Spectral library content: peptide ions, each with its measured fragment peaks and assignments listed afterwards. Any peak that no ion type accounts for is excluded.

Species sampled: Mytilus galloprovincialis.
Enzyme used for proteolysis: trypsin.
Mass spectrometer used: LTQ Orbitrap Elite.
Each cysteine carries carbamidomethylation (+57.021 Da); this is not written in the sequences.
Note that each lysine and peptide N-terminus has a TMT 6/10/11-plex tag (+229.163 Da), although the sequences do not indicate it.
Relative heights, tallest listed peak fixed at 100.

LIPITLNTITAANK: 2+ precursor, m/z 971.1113
#1 183.149|11% = int IP-CO
#2 187.144|4% = int IT-CO
#3 198.087|3% = int NT-H2O
#4 211.144|8% = int IP
#5 215.139|5% = int IT
#6 216.098|2% = int NT
#7 228.134|2% = int LN
#8 230.170|94% = intact tag
#9 294.180|6% = int PIT-H2O
#10 312.191|17% = int PIT
#11 315.259|52% = a1
#12 329.182|4% = int TLN
#13 343.254|100% = b1
#14 376.275|11% = y1
#15 425.275|4% = int IPIT
#16 428.343|16% = a2
#17 430.230|2% = int TLNT
#18 456.338|50% = b2
#19 490.318|14% = y2
#20 539.317|3% = int PITLN
#21 553.391|2% = b3
#22 561.356|12% = y3
#23 632.393|11% = y4
#24 638.479|3% = a4
#25 640.367|3% = int PITLNT
#26 666.474|5% = b4
#27 733.440|21% = y5
#28 767.520|8% = b5
#29 846.525|5% = y6
#30 947.573|5% = y7
#31 994.640|3% = b7
#32 1061.611|5% = y8
#33 1095.688|3% = b8
#34 1468.847|4% = y12-NH3
#35 1485.878|7% = y12
Match confidence: very strong, 99%